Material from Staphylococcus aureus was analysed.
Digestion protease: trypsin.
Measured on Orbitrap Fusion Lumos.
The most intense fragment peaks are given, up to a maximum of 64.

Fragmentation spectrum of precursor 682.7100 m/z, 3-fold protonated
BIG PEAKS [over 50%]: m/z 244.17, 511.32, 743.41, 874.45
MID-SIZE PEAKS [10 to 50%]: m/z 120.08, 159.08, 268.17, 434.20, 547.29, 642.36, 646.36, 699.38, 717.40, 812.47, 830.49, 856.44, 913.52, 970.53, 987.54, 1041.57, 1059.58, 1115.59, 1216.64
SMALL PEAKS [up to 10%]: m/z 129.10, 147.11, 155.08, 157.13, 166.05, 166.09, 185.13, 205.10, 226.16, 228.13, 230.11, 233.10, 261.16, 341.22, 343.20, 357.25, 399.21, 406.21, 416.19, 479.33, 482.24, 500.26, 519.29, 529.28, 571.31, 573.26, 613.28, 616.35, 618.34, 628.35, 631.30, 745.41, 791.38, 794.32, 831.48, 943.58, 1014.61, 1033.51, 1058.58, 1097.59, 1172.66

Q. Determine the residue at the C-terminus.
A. Lysine, symbol K.

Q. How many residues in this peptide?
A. Residue count: 21.

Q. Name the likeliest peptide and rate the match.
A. {"TGAGFIVALTGAIMTMPGLPK": "99%"}

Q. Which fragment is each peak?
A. 147.11 is y1; 244.17 is y2; 357.25 is y3; 511.32 is y5; 642.36 is y6; 743.41 is y7; 874.45 is y8; 987.54 is y9; 1058.58 is y10; 1115.59 is y11; 1216.64 is y12; 159.08 is b2; 230.11 is b3; 434.20 is b5; 547.29 is b6; 646.36 is b7; 1059.58 is b12; 129.10 is y1-H2O; 226.16 is y2-H2O; 856.44 is y8-H2O; 1097.59 is y11-H2O; 416.19 is b5-H2O; 529.28 is b6-H2O; 628.35 is b7-H2O; 699.38 is b8-H2O; 812.47 is b9-H2O; 913.52 is b10-H2O; 970.53 is b11-H2O; 1041.57 is b12-H2O; 406.21 is a5; 519.29 is a6; 155.08 is internal-PG; 157.13 is internal-AL-CO; 185.13 is internal-AL; 205.10 is internal-GF; 233.10 is internal-MT; 261.16 is internal-FI; 268.17 is internal-PGL; 343.20 is internal-ALTG; 399.21 is internal-MPGL; 120.08 is immonium F